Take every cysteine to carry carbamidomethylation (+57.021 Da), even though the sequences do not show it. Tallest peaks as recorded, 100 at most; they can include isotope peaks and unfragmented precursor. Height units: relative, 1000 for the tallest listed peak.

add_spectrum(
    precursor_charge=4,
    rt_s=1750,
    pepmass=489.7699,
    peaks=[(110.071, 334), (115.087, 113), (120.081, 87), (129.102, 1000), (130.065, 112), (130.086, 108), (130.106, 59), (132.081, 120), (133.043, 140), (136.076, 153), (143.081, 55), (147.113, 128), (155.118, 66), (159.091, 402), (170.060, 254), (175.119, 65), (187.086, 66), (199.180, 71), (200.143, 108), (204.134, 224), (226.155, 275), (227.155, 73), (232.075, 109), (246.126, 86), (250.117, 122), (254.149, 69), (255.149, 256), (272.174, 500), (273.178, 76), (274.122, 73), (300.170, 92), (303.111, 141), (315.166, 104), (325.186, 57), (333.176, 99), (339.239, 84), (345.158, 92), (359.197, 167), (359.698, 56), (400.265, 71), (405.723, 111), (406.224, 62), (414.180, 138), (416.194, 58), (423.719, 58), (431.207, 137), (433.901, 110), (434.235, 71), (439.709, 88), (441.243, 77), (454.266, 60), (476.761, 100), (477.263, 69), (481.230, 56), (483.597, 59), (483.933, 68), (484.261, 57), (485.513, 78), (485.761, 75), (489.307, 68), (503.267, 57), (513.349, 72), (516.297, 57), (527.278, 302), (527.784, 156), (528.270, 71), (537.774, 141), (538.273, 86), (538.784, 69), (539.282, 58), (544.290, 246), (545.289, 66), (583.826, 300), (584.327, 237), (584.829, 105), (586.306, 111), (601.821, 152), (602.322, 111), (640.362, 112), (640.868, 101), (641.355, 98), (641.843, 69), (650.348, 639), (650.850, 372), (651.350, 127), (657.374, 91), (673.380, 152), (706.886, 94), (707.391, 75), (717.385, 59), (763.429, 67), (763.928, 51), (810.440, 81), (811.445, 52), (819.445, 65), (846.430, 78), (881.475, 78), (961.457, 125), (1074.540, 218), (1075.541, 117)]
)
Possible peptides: {"KAACLLPKLDELRDEGK": 0.99}
Elemental formula: C84H146N24O27S; Mass error: -0.3 ppm; Intensity explained: 49%; Protein match: Albumin (ALB, P02768); Protein positions: 198-214
What each peak is: y1 = 147.113; y2 = 204.134; y3 = 333.176; y6 = 717.385; y6 2+ = 359.197; y7 = 846.430; y7 2+ = 423.719; y8 = 961.457; y8 2+ = 481.230; y9 = 1074.540; y9 2+ = 537.774; y10 2+ = 601.821; y11 2+ = 650.348; y11 3+ = 433.901; y12 2+ = 706.886; y13 2+ = 763.429; y15 3+ = 586.306; b4 = 431.207; b5 = 544.290; b6 = 657.374; y1-H2O = 129.102; y1-NH3 = 130.086; y3-H2O = 315.166; b3-NH3 = 254.149; b4-NH3 = 414.180; a5 = 516.297; precursor-NH3 4+ = 485.513; int. AAC = 303.111; int. LPK = 339.239; int. ACL = 345.158; int. AACL = 416.194; int. PKLD = 454.266; int. CLLP = 484.261; immonium C(cam) = 133.043; y1-H2O isotope = 130.106; y6 2+ isotope = 359.698; y11 3+ isotope = 434.235; precursor-NH3 4+ isotope = 485.761; y9 2+ isotope = 538.273; b5 isotope = 545.289; y10 2+ isotope = 602.322; y11 2+ isotope = 650.850; y11 2+ 2nd isotope = 651.350; y12 2+ isotope = 707.391; y13 2+ isotope = 763.928; y9 isotope = 1075.541

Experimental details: This one is from Homo sapiens. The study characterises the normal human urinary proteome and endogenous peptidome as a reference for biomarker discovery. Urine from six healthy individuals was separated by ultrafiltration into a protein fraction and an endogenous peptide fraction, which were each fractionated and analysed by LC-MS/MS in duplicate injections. Conditions of this sample: material: urine; clinical group: healthy; extract: protein fraction (ultrafiltration retentate, digested); fraction: fraction 7-9; method: LC-MS/MS, Q Exactive. Fragmentation type: HCD.